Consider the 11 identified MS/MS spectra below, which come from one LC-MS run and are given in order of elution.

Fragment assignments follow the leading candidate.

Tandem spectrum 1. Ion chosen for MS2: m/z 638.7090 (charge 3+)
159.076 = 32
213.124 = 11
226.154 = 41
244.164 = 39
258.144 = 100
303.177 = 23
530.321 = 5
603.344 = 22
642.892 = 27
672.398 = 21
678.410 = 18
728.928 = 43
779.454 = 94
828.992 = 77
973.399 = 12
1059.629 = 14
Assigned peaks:
m/z 258.144: b3
m/z 779.454: y14 2+
m/z 828.992: y15 2+
m/z 728.928: y13 2+
m/z 226.154: y2-H2O
m/z 244.164: y2
m/z 159.076: b2
m/z 642.892: y11 2+
m/z 678.410: y12 2+
m/z 1059.629: y9
m/z 530.321: y9 2+
Best candidate: SAVVTTAPKPHKVEPKPK 90%

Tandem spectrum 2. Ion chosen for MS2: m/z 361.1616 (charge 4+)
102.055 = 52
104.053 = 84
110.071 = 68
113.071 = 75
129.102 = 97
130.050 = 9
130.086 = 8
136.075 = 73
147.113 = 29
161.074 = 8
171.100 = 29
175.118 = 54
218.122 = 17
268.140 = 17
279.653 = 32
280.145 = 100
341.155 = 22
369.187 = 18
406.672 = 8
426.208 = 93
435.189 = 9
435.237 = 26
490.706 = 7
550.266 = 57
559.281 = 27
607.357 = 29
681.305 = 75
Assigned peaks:
m/z 129.102: y1-H2O
m/z 426.208: b4-H2O
m/z 104.053: Imm-M
m/z 681.305: y5
m/z 550.266: y4
m/z 102.055: a1
m/z 147.113: y1
m/z 435.237: y3
m/z 341.155: y5 2+
m/z 369.187: b3-H2O
m/z 268.140: b2-H2O
m/z 218.122: y3 2+
m/z 435.189: y7 2+
m/z 130.086: y1-NH3
m/z 406.672: y6 2+
m/z 490.706: y8-H2O 2+
Best candidate: ERTGEGMMDC[+57.0215]KK 99%

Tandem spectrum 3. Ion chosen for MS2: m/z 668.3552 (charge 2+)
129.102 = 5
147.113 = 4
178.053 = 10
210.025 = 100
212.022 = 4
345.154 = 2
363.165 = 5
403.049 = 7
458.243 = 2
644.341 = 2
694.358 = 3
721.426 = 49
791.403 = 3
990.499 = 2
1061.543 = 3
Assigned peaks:
m/z 129.102: y1-H2O
m/z 147.113: y1
m/z 1061.543: b10
m/z 791.403: b7
m/z 990.499: b9
m/z 644.341: b6
Best candidate: SRSEALFAQAQK 90%

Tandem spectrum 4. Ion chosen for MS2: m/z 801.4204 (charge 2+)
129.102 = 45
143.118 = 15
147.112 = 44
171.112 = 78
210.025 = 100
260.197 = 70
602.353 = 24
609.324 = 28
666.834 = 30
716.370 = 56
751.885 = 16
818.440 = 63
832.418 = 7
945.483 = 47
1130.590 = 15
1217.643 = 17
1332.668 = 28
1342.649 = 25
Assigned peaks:
m/z 171.112: b2
m/z 260.197: y2
m/z 716.370: y14 2+
m/z 945.483: y9
m/z 129.102: y1-H2O
m/z 147.112: y1
m/z 666.834: y13 2+
m/z 609.324: y12 2+
m/z 1332.668: y13
m/z 1342.649: b14
m/z 602.353: y6
m/z 1217.643: y12
m/z 751.885: y15 2+
m/z 1130.590: y11
m/z 143.118: a2
m/z 832.418: y8
Best candidate: VAVDSGKLDDAAAELK 99%

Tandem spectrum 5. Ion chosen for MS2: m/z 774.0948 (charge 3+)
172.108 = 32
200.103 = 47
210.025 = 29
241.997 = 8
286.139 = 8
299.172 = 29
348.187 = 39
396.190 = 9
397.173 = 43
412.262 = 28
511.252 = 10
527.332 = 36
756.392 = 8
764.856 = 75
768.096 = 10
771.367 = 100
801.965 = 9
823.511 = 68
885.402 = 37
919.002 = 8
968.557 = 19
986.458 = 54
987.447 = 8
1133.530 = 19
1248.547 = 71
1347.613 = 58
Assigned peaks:
m/z 823.511: y8
m/z 527.332: y5
m/z 412.262: y8 2+
m/z 968.557: y19 2+
m/z 768.096: p-H2O 3+
m/z 801.965: y16 2+
m/z 286.139: b3
m/z 919.002: y18 2+
Best candidate: LDGVVSFHGALATQTPAKPGVVR 90%

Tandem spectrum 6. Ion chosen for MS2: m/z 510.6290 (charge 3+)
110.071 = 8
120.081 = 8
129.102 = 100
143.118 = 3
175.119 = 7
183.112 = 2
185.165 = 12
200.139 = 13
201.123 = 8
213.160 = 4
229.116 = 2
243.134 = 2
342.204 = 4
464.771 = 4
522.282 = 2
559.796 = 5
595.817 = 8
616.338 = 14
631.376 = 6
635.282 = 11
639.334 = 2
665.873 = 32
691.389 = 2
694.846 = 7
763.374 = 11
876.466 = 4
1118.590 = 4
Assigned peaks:
m/z 129.102: y1-H2O
m/z 665.873: y12 2+
m/z 616.338: y11 2+
m/z 200.139: b2
m/z 763.374: y7
m/z 635.282: y6
m/z 559.796: y10 2+
m/z 876.466: y8
m/z 342.204: int. VIE
m/z 1118.590: y10
m/z 183.112: b2-NH3
Best candidate: AKVIELIKNEMGGK 90%

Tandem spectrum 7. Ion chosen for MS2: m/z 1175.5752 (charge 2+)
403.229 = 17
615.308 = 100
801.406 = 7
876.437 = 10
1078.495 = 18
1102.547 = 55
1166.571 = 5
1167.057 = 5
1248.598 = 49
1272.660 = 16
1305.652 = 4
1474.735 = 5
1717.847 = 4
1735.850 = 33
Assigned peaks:
m/z 615.308: y6
m/z 1102.547: y11
m/z 1248.598: b12
m/z 1735.850: b17
m/z 1078.495: b10
m/z 403.229: y4
m/z 1272.660: y13
m/z 876.437: b8
m/z 801.406: y8
m/z 1167.057: p-NH3 2+
m/z 1166.571: p-H2O 2+
m/z 1717.847: b17-H2O
Best candidate: KGFVQC[+57.0215]GVSDGLPGFSVPDAQGK 90%

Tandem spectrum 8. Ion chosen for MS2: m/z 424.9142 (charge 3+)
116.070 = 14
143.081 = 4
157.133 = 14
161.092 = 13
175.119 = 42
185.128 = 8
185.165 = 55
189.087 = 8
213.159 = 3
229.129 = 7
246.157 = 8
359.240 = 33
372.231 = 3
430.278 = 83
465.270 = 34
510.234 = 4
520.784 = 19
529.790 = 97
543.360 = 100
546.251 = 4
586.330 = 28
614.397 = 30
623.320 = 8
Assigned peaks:
m/z 543.360: y5
m/z 430.278: y4
m/z 175.119: y1
m/z 359.240: y3
m/z 614.397: y6
m/z 157.133: int. LA-CO
m/z 161.092: a2
m/z 246.157: y2
m/z 189.087: b2
m/z 185.128: int. LA
m/z 229.129: y2-NH3
m/z 143.081: int. AA
m/z 546.251: b6
Best candidate: STTAANLALALAR 99%

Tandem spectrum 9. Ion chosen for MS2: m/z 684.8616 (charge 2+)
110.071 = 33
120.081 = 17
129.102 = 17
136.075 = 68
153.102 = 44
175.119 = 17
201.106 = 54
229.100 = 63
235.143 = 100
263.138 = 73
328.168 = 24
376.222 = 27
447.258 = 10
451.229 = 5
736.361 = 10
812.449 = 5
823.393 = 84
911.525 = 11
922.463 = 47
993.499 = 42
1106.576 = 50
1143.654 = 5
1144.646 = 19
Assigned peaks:
m/z 235.143: a2
m/z 823.393: y7
m/z 263.138: b2
m/z 136.075: Imm-Y
m/z 1106.576: y10
m/z 922.463: y8
m/z 993.499: y9
m/z 376.222: b3
m/z 120.081: Imm-F
m/z 175.119: y1
m/z 736.361: y6
m/z 447.258: b4
m/z 451.229: y3
Best candidate: YVLAVSAVDFER 99%

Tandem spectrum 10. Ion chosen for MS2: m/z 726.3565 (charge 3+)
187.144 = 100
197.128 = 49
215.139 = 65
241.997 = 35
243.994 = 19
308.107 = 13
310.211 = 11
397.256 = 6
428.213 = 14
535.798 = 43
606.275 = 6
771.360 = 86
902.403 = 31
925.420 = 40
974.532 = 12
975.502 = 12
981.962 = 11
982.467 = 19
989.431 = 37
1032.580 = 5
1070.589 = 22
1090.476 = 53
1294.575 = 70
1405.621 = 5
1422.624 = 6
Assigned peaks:
m/z 187.144: a2
m/z 771.360: y7
m/z 1294.575: y12
m/z 215.139: b2
m/z 1090.476: y10
m/z 197.128: b2-H2O
m/z 925.420: y18 2+
m/z 989.431: y9
m/z 902.403: y8
m/z 982.467: y19 2+ M+1
m/z 428.213: int. ELQG
m/z 981.962: y19 2+
m/z 310.211: b3-H2O
m/z 397.256: y3
m/z 1422.624: y13
m/z 1405.621: y13-NH3
Best candidate: ITLGGAELQGFTSMGSDDHIK 90%

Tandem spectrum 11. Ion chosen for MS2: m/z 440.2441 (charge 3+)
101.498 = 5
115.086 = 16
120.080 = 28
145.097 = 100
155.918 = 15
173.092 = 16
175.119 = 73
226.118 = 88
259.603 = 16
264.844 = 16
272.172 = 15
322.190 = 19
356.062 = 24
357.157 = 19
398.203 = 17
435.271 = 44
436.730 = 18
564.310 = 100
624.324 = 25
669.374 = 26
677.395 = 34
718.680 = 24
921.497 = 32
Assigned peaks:
m/z 564.310: y4
m/z 145.097: a2
m/z 226.118: int. PQ
m/z 175.119: y1
m/z 435.271: y3
m/z 677.395: y5
m/z 120.080: Imm-F
m/z 624.324: b6-H2O
m/z 357.157: int. PQM
m/z 322.190: y2
m/z 398.203: b4
m/z 173.092: b2
Best candidate: TAPQMLIELFR 99%

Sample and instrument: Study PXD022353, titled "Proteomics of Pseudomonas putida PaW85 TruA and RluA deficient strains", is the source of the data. Source species: Pseudomonas putida KT2440. Experimental condition: strain: PaW85 (KT2440 isogenic); material: whole cells; genotype: rluA deletion; medium: M9 glucose + casamino acids; time: mid-log phase. Enzymatic digestion was performed using trypsin. Note that the instrument was LTQ Orbitrap XL.